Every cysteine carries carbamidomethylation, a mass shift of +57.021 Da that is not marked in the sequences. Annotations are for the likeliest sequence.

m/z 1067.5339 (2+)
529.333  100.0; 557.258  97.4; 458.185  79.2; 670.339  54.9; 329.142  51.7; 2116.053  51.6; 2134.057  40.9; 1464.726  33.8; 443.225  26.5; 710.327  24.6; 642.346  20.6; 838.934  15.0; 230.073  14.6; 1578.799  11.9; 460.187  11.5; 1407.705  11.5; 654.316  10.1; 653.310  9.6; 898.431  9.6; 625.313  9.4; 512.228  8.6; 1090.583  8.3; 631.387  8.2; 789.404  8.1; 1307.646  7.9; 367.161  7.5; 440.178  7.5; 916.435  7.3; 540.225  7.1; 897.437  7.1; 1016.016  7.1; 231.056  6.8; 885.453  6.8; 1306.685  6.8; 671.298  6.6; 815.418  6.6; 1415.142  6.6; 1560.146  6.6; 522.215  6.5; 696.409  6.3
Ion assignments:
230.07	b(2)
329.14	b(3)
440.18	b(4)-H2O
458.19	b(4)
529.33	y(5)
540.23	b(5)-NH3
557.26	b(5)
642.35	a(6)
653.31	b(6)-NH3
670.34	b(6)
710.33	b(7)-NH3
789.40	y(15)++
838.93	y(16)++
897.44	b(9)-H2O
898.43	b(9)-NH3
1090.58	y(10)
1407.71	y(13)
1464.73	y(14)
2134.06	precursor
Candidate: NDVEVIGTSESLEMTPLATK
Probability: 0.90
Other possibilities: n/a
Modified residues: none | Calculated mass: 2133.0511 Da | From protein: EGF-like domain-containing protein (LOC106606371, A0A1S3S0Q1) | Residues: 283-302 | Precursor neutral mass: 2133.053 Da | Residues the ladder does not order: N1-D2, T8-E10, S11-T15, P16-K20

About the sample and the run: The sample was digested using trypsin. Instrument: timsTOF Pro.